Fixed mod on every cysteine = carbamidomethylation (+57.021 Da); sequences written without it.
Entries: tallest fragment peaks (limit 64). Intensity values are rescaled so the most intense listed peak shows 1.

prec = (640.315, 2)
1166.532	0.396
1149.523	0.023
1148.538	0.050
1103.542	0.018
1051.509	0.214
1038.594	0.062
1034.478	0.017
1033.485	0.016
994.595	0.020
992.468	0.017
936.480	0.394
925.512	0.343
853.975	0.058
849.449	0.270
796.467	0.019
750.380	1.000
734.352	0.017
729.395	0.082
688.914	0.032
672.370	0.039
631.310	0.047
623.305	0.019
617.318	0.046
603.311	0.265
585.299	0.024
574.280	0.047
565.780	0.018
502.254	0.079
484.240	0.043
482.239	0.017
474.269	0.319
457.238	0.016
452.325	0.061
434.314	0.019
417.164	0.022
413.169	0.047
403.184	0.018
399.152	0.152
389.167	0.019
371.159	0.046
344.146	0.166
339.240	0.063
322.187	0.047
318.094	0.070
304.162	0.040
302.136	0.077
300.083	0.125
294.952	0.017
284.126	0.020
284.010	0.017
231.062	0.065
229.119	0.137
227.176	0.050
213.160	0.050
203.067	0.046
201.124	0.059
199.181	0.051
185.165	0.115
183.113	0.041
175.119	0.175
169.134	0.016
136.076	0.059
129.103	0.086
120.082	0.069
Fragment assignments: 175.12 -> y1, 304.16 -> y2, 474.27 -> y4, 603.31 -> y5, 750.38 -> y6, 849.45 -> y7, 936.48 -> y8, 1051.51 -> y9, 1166.53 -> y10, 229.12 -> b2, 344.15 -> b3, 457.24 -> y4-NH3, 585.30 -> y5-H2O, 1034.48 -> y9-NH3, 413.17 -> b4-H2O, 201.12 -> a2, 631.31 -> precursor-H2O^2+, 203.07 -> internal-DS, 231.06 -> internal-DD, 284.13 -> internal-DSV-H2O, 300.08 -> internal-DDS-H2O, 302.14 -> internal-DSV, 318.09 -> internal-DDS, 417.16 -> internal-DDSV, 120.08 -> F immonium
Suggested sequence: LDDSVFEGLER (confidence 0.99)
Formula: C55H86N14O21 | Monoisotopic mass: 1278.6092 Da | Share of listed intensity explained: 67% | From protein: Transforming growth factor beta activator LRRC33 (NRROS, Q86YC3) | Precursor neutral mass: 1278.615 Da

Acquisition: Sampled organism(s): Homo sapiens. Protease for the digest: trypsin. MS/MS fragmentation: HCD.